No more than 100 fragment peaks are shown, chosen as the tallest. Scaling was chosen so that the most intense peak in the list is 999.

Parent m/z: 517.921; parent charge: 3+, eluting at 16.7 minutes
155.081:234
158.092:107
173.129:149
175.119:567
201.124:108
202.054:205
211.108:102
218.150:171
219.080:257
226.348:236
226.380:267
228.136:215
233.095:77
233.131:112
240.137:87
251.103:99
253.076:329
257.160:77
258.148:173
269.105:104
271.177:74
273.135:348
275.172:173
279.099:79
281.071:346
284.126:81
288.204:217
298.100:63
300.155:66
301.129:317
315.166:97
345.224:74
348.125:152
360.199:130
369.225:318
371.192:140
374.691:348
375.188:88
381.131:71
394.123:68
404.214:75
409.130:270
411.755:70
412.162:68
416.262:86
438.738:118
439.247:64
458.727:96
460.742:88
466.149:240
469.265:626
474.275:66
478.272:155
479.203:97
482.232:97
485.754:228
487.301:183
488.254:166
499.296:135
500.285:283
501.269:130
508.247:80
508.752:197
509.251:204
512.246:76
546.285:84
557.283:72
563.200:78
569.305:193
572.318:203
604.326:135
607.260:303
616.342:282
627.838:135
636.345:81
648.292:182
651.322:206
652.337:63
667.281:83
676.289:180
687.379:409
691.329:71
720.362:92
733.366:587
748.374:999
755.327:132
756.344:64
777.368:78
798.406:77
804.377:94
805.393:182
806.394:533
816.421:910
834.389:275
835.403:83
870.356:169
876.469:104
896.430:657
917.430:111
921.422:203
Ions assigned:
175.12,y1+
360.20,y3+
488.25,y4+
651.32,y5+
748.37,y6+
374.69,y6++
876.47,y7+
438.74,y7++
572.32,y10++
636.35,y11++
281.07,b2+
409.13,b3+
466.15,b4+
563.20,b5+
676.29,b6+
804.38,b7+
158.09,y1-NH3+
627.84,y11-NH3++
253.08,a2+
381.13,a3+
648.29,a6+
512.25,precursor-NH3+++
Suggested sequence: C[Pyro-carbamidomethyl]HQGPIKPYQQGR, more likely than not, 75%
Measured neutral mass: 1550.741 Da

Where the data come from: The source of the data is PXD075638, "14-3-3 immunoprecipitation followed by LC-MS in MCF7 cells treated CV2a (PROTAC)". Biological source: Homo sapiens. The sample: strain: MCF7; material: cells; extract: pan-14-3-3 immunoprecipitation. The proteins were cleaved with trypsin. MS instrument: Orbitrap Exploris 480 | fragmentation: HCD.